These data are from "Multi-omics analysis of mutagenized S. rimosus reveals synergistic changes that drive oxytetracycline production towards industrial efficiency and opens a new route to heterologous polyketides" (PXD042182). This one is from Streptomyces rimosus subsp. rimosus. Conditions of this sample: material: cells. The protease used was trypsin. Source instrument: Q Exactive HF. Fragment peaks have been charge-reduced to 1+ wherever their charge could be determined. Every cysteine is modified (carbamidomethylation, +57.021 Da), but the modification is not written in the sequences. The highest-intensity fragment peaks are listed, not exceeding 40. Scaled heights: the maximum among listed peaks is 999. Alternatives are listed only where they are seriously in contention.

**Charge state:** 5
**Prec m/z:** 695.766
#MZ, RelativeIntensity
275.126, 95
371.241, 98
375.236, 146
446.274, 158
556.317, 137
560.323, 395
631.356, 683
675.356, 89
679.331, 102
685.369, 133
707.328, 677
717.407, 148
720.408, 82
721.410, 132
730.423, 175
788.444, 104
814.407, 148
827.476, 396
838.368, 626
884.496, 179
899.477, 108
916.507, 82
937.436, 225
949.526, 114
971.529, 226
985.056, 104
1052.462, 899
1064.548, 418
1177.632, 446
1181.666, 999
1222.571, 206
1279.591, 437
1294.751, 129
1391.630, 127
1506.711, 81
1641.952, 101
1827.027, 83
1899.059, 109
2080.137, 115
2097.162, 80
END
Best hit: HHDLGFMVDLGGVQAAANPLHIPLSGPVANAVTR
Confidence: 99%
Monoisotopic mass: 3473.7990 Da
Intensity explained: 71%
Cleavages seen: 20 of 33
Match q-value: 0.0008
From protein: NADH dehydrogenase (ndh, A0ABY3YU93)
Residues: 356-389
Taxon: Streptomyces rimosus
Annotated peaks: y3 at 375.236; y4 at 446.274; y6 at 631.356; y7 at 730.423; y8 at 827.476; y9 at 884.496; y10 at 971.529; y12 at 1181.666; y13 at 1294.751; y16 at 1641.952; y18 at 1827.027; y20++ at 985.056; y21 at 2097.162; b2 at 275.126; b6 at 707.328; b7 at 838.368; b8 at 937.436; b9 at 1052.462; b11 at 1222.571; b12 at 1279.591; b14 at 1506.711; y21-NH3 at 2080.137; a6 at 679.331